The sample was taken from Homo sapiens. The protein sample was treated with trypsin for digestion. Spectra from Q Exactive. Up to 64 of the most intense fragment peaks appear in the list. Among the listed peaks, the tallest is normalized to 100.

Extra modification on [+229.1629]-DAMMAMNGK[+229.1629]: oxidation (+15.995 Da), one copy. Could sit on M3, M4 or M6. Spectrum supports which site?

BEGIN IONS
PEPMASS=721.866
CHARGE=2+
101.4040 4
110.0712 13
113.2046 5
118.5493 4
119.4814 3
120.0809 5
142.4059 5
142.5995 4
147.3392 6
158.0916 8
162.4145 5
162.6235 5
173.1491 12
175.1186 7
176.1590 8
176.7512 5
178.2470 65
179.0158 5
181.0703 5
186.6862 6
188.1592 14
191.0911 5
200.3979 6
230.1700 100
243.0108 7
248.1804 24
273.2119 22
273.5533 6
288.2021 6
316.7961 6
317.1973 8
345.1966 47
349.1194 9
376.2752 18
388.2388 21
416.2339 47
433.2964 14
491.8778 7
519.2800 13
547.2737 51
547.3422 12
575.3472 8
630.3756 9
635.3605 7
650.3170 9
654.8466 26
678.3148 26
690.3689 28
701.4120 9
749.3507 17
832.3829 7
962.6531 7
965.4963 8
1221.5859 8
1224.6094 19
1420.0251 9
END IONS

Judged by b4 at 678.3148 and b5 at 749.3507, the fit is to M6 and not to M4. Putting the modification on M6 matches b3 at 547.2737, b4 at 678.3148 and b5 at 749.3507; putting it on M3 does not. site: M6 | peptide: [+229.1629]-DAMMAM[+15.9949]NGK[+229.1629].

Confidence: 0.99
Peak annotations: tag ion = 230.1700, b1 = 345.1966, y1 = 376.2752, a2 = 388.2388, b2 = 416.2339, y2 = 433.2964, a3 = 519.2800, b3 = 547.2737, y3 = 547.3422, y4-64 = 630.3756, a4 = 650.3170, b4 = 678.3148, y5-64 = 701.4120, b5 = 749.3507, b6-64 = 832.3829